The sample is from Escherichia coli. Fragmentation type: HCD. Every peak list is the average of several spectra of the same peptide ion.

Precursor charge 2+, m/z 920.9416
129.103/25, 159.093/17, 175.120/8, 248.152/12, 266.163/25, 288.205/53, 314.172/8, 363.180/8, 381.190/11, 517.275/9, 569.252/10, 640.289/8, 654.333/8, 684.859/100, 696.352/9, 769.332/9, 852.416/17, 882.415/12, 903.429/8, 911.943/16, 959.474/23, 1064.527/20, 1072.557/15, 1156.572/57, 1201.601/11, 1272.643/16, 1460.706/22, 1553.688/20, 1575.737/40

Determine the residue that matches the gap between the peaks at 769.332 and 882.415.
The spacing comes out at 113.083. That corresponds to leucine or isoleucine (L/I), residue mass 113.084.

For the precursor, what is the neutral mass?
The expression (m/z − 1.00728) × 2 evaluates to 1839.869 Da.

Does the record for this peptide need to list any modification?
No.

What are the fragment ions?
175.120 (y1), 288.205 (y2), 517.275 (y5), 654.333 (y6), 959.474 (y9), 1072.557 (y10), 1201.601 (y11), 1272.643 (y12), 1460.706 (y14), 1575.737 (y15), 852.416 (y16^2+), 266.163 (b2), 381.190 (b3), 569.252 (b5), 640.289 (b6), 769.332 (b7), 882.415 (b8), 1553.688 (b15), 248.152 (b2-H2O), 363.180 (b3-H2O), 911.943 (precursor-H2O^2+), 314.172 (int(AEI))

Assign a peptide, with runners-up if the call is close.
HKDGMAEIGTFHGGDLR - 99%

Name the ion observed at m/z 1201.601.
The ion observed at m/z 1201.601 is y11. It represents the last 11 residues (EIGTFHGGDLR), charge 1+.